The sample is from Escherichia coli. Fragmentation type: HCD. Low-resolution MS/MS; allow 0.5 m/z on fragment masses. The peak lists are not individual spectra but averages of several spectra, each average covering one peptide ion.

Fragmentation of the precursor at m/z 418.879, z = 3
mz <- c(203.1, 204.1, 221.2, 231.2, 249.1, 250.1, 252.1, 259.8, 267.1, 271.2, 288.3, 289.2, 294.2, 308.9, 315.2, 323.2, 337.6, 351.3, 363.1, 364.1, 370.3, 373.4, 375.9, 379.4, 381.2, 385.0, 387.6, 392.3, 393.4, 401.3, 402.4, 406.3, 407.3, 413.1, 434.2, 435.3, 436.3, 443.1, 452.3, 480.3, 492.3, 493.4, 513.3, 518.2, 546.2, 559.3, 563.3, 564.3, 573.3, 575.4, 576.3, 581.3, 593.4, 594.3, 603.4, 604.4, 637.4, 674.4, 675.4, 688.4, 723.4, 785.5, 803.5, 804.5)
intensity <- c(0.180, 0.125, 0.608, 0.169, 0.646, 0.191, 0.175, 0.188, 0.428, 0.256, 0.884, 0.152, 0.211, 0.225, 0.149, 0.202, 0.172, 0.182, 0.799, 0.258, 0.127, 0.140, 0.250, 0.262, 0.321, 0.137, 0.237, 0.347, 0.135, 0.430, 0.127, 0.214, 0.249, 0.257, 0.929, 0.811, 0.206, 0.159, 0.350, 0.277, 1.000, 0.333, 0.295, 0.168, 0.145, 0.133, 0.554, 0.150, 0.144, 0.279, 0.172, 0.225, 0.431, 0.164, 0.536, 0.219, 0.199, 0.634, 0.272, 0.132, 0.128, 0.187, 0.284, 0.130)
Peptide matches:
* E(pyro)HNAEVTGFIR, probability 0.99
PTMs: cyclisation to pyroglutamate on E1; Protein: Elongation factor Ts (tsf, P0A6P1); Order not shown by the fragments: E1-H2, I10-R11
What each peak is:
221.2  a2
249.1  b2
271.2  y2-NH3
288.3  y2
363.1  b3
364.1  b3 isotope
413.1  precursor-H2O+++
434.2  b4
435.3  y3
436.3  y3 isotope
492.3  y4
493.4  y4 isotope
563.3  b5
564.3  b5 isotope
593.4  y5
594.3  y5 isotope